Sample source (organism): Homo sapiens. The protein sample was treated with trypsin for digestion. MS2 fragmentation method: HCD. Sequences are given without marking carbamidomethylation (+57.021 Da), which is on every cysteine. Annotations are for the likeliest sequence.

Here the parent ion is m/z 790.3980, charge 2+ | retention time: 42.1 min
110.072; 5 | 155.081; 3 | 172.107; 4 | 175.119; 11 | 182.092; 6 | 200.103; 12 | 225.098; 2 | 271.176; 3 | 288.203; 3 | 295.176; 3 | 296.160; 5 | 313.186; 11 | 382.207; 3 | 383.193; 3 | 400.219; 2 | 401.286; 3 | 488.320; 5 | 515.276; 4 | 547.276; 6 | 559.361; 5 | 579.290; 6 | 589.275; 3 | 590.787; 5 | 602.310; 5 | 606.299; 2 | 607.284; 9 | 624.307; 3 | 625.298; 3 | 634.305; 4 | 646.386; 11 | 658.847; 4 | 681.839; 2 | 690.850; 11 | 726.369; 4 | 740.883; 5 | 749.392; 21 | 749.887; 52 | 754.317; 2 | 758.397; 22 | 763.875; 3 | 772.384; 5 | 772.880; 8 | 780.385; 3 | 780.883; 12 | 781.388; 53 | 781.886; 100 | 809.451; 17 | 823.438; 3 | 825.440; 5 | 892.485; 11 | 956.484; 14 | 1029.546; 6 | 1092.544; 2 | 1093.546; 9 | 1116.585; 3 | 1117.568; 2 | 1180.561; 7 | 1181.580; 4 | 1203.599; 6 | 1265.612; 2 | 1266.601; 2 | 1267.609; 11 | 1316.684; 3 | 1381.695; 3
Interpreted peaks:
- 175.12: y1 +R
- 288.20: y2 +L
- 401.29: y3 +L
- 488.32: y4 +S
- 559.36: y5 +A
- 646.39: y6 +S
- 809.45: y7 +Y
- 956.48: y8 +M(+15.99)
- 1093.55: y9 +H
- 547.28: y9(2+)
- 590.79: y10(2+) +S
- 1267.61: y11 +S
- 634.31: y11(2+)
- 690.85: y12(2+) +L
- 726.37: y13(2+) +A
- 200.10: b2 +QA
- 313.19: b3 +L
- 400.22: b4 +S
- 624.31: b6 +SH
- 271.18: y2-NH3
- 892.49: y8-CH4SO
- 1029.55: y9-CH4SO
- 515.28: y9-CH4SO(2+)
- 1116.59: y10-CH4SO
- 602.31: y11-CH4SO(2+)
- 625.30: y11-H2O(2+)
- 658.85: y12-CH4SO(2+)
- 681.84: y12-H2O(2+)
- 182.09: b2-H2O
- 295.18: b3-H2O
- 296.16: b3-NH3
- 382.21: b4-H2O
- 383.19: b4-NH3
- 606.30: b6-H2O
- 607.28: b6-NH3
- 754.32: b7-NH3
- 172.11: a2
- 758.40: parent-CH4SO(2+)
- 781.39: parent-H2O(2+)
- 781.89: parent-NH3(2+)
- 225.10: internal SH
- 110.07: imm H
Peptide: QALSSHM(+15.99)YSASLLR
How sure: 0.99
Monoisotopic mass: 1578.7824 Da | Precursor mass error: -0.6 ppm | Share of listed intensity explained: 72% | Cleavages seen: 13 of 13 | Protein's organism: Homo sapiens | Observed mass: 1578.781 Da